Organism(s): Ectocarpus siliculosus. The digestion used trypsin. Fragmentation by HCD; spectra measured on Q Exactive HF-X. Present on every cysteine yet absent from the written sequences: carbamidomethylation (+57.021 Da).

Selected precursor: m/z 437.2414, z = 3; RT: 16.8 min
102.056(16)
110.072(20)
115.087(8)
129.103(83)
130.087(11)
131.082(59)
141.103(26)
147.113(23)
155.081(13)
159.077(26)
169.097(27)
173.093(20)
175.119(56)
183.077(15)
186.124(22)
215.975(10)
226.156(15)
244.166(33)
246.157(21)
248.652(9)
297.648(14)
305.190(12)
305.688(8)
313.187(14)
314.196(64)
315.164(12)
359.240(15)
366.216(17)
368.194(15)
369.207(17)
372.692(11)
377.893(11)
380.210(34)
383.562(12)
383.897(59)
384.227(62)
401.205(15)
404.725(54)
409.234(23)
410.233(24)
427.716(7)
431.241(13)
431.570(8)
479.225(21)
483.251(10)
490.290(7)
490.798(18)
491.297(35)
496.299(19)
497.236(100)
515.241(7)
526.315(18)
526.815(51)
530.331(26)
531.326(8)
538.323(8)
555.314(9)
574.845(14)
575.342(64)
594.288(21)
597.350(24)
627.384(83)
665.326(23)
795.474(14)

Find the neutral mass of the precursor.
The value is 1308.702 Da, the product of (m/z − 1.00728) and 3.

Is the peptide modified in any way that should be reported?
No modification to report.

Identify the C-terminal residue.
Lysine (K)

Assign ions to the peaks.
147.113 [y1], 244.166 [y2], 530.331 [y5], 627.384 [y6], 314.196 [y6(2+)], 795.474 [y8], 526.815 [y10(2+)], 129.103 [y1-18], 130.087 [y1-17], 226.156 [y2-18], 305.190 [y6-18(2+)], 183.077 [b2-18], 368.194 [b4-18], 497.236 [b5-18], 594.288 [b6-18], 297.648 [b6-18(2+)], 665.326 [b7-18], 102.056 [a1], 173.093 [a2], 431.241 [p-18(3+)], 431.570 [p-17(3+)], 313.187 [int. PSK], 384.227 [int. APSK]

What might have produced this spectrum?
- EAGKEPAPSKAPK | high, 99%

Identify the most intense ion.
m/z 497.236 = b5-18; the first 5 residues (EAGKE), charge 1+ after loss of water.

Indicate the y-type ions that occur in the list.
y1, y2, y5, y6, y8 and y10.